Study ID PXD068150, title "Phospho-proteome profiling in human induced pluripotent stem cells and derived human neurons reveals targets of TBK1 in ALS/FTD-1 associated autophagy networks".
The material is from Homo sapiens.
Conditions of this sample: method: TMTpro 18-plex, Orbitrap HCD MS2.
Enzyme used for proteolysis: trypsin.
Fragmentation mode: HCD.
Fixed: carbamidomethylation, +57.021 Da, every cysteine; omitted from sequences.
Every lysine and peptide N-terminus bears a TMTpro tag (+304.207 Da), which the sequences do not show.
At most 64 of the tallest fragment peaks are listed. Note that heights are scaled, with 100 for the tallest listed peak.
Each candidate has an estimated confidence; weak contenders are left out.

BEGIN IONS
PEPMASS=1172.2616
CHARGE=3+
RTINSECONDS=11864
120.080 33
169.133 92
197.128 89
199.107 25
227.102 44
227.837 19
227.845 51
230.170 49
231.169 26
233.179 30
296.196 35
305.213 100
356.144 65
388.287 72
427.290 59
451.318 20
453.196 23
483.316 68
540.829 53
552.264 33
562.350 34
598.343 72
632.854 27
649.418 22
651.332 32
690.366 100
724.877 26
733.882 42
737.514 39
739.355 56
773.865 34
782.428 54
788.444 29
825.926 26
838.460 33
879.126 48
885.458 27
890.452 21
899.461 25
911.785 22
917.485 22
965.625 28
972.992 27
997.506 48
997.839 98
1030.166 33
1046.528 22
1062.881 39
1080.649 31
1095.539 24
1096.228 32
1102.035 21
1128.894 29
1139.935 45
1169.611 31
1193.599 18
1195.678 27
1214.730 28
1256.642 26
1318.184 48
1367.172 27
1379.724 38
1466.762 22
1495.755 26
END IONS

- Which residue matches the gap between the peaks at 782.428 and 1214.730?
  A residue mass of 432.302, that of lysine (K) with a TMTpro tag, matches the observed gap of 432.302.

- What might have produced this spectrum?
  KLDDDS[+79.9663]DSPSFFEEKPEEPVVL
Probability correct: 99%
Not ruled out: none in contention

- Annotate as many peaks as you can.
  b7-H3PO4++ at 690.366, cleaved tag at 305.213, internal PV-CO at 169.133, internal PV at 197.128, b5++ at 598.343, b3++ at 483.316, internal PEE at 356.144, y4 at 427.290, b7++ at 739.355, y7 at 782.428, b4++ at 540.829, b15-H3PO4++ at 1318.184, internal PE at 227.102, b8-H3PO4++ at 733.882, b1 at 737.514, b7-H3PO4 at 1379.724, internal PVV at 296.196, internal EK at 562.350, b8-H2O++ at 773.865, imm. F at 120.080, internal FEEK at 838.460, internal PEEPV at 552.264, internal PEEPVV at 651.332, b4 at 1080.649, internal EEKP at 788.444, b3 at 965.625, y8 at 1214.730, b6-H3PO4++ at 632.854, b12-H3PO4++ at 972.992, b15++ at 1367.172, b5 at 1195.678, y2 at 231.169, b10-H3PO4++ at 825.926, b18-H3PO4++ at 1495.755, internal PE-CO at 199.107, b11-H3PO4++ at 899.461, internal PEEP at 453.196, b8-H3PO4 at 1466.762, b14-H3PO4++ at 1102.035

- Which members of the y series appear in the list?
  y2, y4, y7 and y8.

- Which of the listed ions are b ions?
  b1, b3, b4, b5, b7 and b15.

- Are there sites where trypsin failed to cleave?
  Yes, 1; the enzyme did not cut after K1.

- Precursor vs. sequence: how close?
  The calculated m/z is 1172.2615, so the error is +0.1 ppm.